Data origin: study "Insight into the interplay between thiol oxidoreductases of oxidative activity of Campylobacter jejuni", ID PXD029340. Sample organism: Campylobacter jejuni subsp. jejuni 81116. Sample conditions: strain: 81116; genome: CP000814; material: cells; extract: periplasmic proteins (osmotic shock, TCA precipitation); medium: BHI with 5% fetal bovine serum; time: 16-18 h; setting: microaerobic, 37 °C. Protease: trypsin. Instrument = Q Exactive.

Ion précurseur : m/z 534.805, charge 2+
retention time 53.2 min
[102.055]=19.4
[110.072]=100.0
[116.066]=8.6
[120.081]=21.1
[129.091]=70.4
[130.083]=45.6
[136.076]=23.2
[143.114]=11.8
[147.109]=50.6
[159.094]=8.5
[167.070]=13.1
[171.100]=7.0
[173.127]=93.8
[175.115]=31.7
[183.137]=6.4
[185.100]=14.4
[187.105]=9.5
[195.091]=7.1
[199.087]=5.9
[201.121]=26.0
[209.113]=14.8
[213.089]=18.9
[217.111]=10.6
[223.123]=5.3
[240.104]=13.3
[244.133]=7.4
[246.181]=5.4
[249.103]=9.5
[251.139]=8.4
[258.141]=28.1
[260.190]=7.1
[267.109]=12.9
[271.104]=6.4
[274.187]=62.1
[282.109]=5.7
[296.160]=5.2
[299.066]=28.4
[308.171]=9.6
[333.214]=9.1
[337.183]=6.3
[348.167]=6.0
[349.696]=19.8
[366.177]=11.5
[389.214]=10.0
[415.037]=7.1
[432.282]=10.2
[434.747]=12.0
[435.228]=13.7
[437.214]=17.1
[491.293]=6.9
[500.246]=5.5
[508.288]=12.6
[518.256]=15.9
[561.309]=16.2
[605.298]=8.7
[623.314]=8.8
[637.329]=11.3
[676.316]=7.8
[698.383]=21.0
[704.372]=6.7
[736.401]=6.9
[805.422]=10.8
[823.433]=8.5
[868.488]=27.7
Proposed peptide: SLGLHEVSVK
How sure: tentative, 50%
Competing matches: SLGIHEVSVK (tentative, 50%)
Precursor neutral mass: 1067.595 Da
Assignments for the leading candidate:
imm. H: 110.07
a2: 173.13
b3: 258.14
y8: 868.49
b2: 201.12
y6: 698.38
y6++: 349.70
imm. E: 102.06
internal-GLHE: 437.21
b5: 508.29
y8++: 434.75
internal-HEV: 366.18
b6: 637.33
b8-H2O: 805.42
y4: 432.28
internal-GLH: 308.17
y3: 333.21
b8: 823.43
y9++: 491.29
b7: 736.40
internal-HEV-H2O: 348.17
y2: 246.18